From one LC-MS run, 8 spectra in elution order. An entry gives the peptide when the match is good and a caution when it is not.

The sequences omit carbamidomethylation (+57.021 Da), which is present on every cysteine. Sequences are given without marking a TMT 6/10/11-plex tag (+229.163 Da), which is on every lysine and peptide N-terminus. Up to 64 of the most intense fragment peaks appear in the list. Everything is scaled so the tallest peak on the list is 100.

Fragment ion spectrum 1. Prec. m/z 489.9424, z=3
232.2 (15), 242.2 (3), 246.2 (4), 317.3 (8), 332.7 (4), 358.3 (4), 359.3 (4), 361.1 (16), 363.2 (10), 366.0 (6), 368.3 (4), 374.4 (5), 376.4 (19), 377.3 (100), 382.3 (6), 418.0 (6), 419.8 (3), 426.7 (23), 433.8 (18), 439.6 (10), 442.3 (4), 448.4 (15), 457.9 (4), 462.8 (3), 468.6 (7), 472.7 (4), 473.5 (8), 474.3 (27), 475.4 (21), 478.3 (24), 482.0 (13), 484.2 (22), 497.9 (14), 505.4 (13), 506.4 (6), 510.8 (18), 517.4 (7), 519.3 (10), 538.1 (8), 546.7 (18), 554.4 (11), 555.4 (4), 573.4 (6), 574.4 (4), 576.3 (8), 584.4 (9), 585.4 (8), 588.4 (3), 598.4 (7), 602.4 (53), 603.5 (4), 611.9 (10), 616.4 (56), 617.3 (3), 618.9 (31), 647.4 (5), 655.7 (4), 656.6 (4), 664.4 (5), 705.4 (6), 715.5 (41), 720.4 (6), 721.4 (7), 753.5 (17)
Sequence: EASVHIQLEGR (99%)
Explained intensity: 57% | Cleavages seen: 8 of 10 | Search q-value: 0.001 | Organism: Homo sapiens | Measured neutral mass: 1466.805 Da
Annotated peaks:
232.2	y2
474.3	y4
602.4	y5
715.5	y6
358.3	y6^2+
426.7	y7^2+
517.4	b3
616.4	b4
753.5	b5
377.3	b5^2+
433.8	b6^2+
497.9	b7^2+
554.4	b8^2+
618.9	b9^2+
647.4	b10^2+
584.4	y5-H2O
598.4	b4-H2O
484.2	precursor-H2O^3+
603.5	y5 M+1
617.3	b4 M+1

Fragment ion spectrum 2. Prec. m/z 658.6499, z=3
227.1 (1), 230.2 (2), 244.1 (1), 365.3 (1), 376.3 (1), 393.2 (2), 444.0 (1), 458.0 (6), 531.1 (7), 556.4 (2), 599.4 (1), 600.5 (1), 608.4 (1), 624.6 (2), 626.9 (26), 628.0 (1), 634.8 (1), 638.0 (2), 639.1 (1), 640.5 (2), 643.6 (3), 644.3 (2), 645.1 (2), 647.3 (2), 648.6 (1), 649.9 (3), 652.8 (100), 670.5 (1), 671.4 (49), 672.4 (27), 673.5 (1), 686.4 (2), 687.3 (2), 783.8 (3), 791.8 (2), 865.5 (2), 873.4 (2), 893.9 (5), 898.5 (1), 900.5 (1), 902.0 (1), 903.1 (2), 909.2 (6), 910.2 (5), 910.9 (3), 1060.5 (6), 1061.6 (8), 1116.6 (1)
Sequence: YYDSRPGGYGYGYGR[+14.0157] (65%)
Measured neutral mass: 1972.928 Da
Annotated peaks:
1060.5	y10
531.1	y10^2+
393.2	b1
556.4	b2
671.4	b3
458.0	b5^2+
672.4	b3 M+1

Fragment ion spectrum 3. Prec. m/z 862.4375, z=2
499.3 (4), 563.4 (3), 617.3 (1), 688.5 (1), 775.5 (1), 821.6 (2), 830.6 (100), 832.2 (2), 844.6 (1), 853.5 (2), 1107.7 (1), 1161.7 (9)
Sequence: CGGIASGLTDQLM[+15.9949]R (90%)
Explained intensity: 12% | Cleavages seen: 3 of 13 | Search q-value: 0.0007 | Organism: Homo sapiens | Measured neutral mass: 1722.860 Da | Cleavage: one end was not made by the enzyme
Annotated peaks:
563.4	y4
688.5	b5
775.5	b6
1161.7	b10

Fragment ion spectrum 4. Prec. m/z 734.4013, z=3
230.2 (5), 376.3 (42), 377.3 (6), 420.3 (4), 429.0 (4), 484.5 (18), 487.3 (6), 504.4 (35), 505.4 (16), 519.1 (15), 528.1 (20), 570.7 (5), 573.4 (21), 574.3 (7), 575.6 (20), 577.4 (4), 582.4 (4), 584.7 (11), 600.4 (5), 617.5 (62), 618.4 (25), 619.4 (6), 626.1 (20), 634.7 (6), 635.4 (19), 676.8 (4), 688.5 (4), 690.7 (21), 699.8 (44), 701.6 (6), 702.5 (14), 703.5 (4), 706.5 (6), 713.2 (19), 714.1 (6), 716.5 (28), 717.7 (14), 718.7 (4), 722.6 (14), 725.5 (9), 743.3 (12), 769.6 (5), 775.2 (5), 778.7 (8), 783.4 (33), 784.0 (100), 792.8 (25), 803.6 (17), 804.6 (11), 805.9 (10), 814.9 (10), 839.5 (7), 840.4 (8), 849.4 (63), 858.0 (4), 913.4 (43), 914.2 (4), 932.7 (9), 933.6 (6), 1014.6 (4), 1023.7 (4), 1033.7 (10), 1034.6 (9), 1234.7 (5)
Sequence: DIDEHQ[+0.9840]SLTESVLQK (55%); else DIDEHQSLTESVLQK via the M+1 peak (35%)
Deamidation and a 13C precursor both add about 1 Da.
Organism: Homo sapiens | Measured neutral mass: 2200.182 Da
Annotated peaks for the first candidate:
376.3	y1
504.4	y2
617.5	y3
716.5	y4
803.6	y5
932.7	y6
1033.7	y7
814.9	y12^2+
573.4	b3
702.5	b4
839.5	b5
420.3	b5^2+
528.1	b7^2+
584.7	b8^2+
635.4	b9^2+
699.8	b10^2+
743.3	b11^2+
792.8	b12^2+
849.4	b13^2+
913.4	b14^2+
487.3	y2-NH3
600.4	y3-NH3
784.0	b12-H2O^2+
377.3	y1 M+1
574.3	b3 M+1
618.4	y3 M+1
703.5	b4 M+1
804.6	y5 M+1
933.6	y6 M+1

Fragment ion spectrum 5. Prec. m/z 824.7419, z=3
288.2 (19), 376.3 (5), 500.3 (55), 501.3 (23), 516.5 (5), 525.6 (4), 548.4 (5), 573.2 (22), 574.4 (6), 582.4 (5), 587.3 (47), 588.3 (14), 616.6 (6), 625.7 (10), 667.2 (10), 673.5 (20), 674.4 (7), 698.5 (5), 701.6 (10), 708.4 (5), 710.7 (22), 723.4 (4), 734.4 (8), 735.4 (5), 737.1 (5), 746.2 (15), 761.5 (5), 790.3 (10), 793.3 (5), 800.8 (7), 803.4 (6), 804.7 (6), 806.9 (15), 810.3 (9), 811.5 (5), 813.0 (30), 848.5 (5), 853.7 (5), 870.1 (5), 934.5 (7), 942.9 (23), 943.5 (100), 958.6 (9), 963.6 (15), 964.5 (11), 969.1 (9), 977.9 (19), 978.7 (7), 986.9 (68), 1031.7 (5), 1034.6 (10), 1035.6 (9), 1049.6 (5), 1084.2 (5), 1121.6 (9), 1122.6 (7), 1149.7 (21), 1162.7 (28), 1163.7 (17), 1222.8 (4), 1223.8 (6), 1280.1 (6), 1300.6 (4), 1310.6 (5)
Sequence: SASVVSSDSISTSADNFSPDLR via the M+1 peak (98%)
Explained intensity: 53% | Cleavages seen: 12 of 21 | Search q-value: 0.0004 | Organism: Homo sapiens | Measured neutral mass: 2471.204 Da (M+1 peak)
Annotated peaks:
288.2	y2
500.3	y4
587.3	y5
734.4	y6
848.5	y7
963.6	y8
1034.6	y9
1121.6	y10
673.5	b5
1049.6	b9
1162.7	b10
625.7	b11^2+
942.9	b17^2+
986.9	b18^2+
1031.7	b9-H2O
667.2	b12-H2O^2+
710.7	b13-H2O^2+
746.2	b14-H2O^2+
501.3	y4 M+1
588.3	y5 M+1
674.4	b5 M+1
735.4	y6 M+1
964.5	y8 M+1
1122.6	y10 M+1
1163.7	b10 M+1

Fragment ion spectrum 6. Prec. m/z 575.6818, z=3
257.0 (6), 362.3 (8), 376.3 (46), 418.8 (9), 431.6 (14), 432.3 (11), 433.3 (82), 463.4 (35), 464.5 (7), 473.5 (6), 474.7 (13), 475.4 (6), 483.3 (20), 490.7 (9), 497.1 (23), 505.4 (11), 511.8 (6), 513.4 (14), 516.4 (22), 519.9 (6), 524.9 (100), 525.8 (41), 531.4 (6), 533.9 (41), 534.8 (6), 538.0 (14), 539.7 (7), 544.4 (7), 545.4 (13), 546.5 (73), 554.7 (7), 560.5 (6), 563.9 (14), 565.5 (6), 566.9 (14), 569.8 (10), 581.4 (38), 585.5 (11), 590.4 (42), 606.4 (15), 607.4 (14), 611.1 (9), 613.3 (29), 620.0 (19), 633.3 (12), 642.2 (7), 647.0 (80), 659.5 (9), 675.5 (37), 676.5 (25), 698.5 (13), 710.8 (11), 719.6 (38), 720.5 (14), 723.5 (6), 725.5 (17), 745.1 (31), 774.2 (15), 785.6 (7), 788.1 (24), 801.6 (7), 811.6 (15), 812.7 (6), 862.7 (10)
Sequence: Q[+0.9840]QHVIETLIGK (80%); else QQ[+0.9840]HVIETLIGK (20%)
The site of the modification is ambiguous.
Organism: Homo sapiens | Measured neutral mass: 1724.024 Da
Annotated peaks for the first candidate:
376.3	y1
433.3	y2
546.5	y3
659.5	y4
620.0	y9^2+
723.5	b4
362.3	b4^2+
418.8	b5^2+
483.3	b6^2+
533.9	b7^2+
590.4	b8^2+
647.0	b9^2+
675.5	b10^2+
606.4	b3-H2O
524.9	b7-H2O^2+
581.4	b8-H2O^2+
569.8	precursor-H2O^3+

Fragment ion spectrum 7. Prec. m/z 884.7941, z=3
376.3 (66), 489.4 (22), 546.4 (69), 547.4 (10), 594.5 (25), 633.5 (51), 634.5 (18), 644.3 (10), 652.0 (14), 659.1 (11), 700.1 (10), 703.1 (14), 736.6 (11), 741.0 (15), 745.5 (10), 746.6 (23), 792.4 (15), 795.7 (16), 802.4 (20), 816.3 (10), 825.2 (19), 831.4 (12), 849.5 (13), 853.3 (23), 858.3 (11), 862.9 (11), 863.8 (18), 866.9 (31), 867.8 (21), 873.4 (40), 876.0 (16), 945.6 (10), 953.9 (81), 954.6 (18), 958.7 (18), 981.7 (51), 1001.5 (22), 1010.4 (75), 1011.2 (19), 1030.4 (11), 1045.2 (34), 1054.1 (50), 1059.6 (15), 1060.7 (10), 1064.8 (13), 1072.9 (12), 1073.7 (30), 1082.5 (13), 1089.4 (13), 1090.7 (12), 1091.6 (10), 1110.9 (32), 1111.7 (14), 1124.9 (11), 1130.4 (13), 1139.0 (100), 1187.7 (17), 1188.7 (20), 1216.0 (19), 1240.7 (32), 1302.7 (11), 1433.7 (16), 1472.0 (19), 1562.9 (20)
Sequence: GDLETSNLQDMQ[+0.9840]SQEISGLK (55%); else GDLETSNLQDMQSQEISGLK via the M+1 peak (15%); else GDLETSNLQDMQSQ[+0.9840]EISGLK (15%)
Deamidation and a 13C precursor both add about 1 Da.
Organism: Homo sapiens | Measured neutral mass: 2651.360 Da
Annotated peaks for the first candidate:
376.3	y1
489.4	y2
546.4	y3
633.5	y4
746.6	y5
1090.7	y8
954.6	y15^2+
644.3	b4
745.5	b5
1059.6	b8
1187.7	b9
1302.7	b10
652.0	b10^2+
1433.7	b11
1562.9	b12
953.9	b15^2+
1010.4	b16^2+
1054.1	b17^2+
1082.5	b18^2+
1139.0	b19^2+
1001.5	b16-H2O^2+
1045.2	b17-H2O^2+
1073.7	y8-NH3 or b18-H2O^2+
547.4	y3 M+1
634.5	y4 M+1
1060.7	b8 M+1
1091.6	y8 M+1

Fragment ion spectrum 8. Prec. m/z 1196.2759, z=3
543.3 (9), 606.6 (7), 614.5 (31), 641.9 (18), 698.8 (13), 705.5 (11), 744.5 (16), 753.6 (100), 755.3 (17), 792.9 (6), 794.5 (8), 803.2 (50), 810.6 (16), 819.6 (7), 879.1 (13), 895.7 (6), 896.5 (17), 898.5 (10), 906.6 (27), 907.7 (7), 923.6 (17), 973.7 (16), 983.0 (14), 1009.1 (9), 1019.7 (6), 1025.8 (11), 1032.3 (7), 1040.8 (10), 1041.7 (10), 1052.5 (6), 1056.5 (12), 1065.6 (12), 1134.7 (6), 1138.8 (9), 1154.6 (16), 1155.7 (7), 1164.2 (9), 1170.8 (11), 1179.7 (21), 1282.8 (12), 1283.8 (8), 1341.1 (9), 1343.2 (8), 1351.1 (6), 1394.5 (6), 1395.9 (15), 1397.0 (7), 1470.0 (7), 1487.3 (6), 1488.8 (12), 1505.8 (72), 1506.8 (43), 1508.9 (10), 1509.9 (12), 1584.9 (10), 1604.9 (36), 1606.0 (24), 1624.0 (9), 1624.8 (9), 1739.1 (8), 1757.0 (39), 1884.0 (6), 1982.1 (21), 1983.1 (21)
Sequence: AELAPVNTEGALLDN[+0.9840]GSVVPNCDISNGGSQK via the M+1 peak (85%)
Explained intensity: 61% | Cleavages seen: 19 of 30 | Organism: Homo sapiens | Measured neutral mass: 3585.806 Da (M+1 peak)
Annotated peaks:
705.5	y5
819.6	y6
906.6	y7
1019.7	y8
1134.7	y9
1505.8	y12
753.6	y12^2+
1604.9	y13
803.2	y13^2+
543.3	b3
614.5	b4
810.6	b6
1154.6	b9
606.6	b10^2+
1282.8	b11
1395.9	b12
1508.9	b13
1624.0	b14
1739.1	b15
898.5	b16^2+
1982.1	b18
1341.1	b24^2+
1470.0	b27^2+
1488.8	y12-NH3
1032.3	b19-H2O^2+
1155.7	b9 M+1
1283.8	b11 M+1
1397.0	b12 M+1
1506.8	y12 M+1
1509.9	b13 M+1
1624.8	b14 M+1
1983.1	b18 M+1

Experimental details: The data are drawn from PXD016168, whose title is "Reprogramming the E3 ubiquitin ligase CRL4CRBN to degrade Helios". Sample organism: Homo sapiens. Peptides were generated by digestion with trypsin. Fragmentation was carried out by CID, with Orbitrap Fusion Lumos as the instrument. Fragment masses are of low resolution, good to about 0.5 m/z.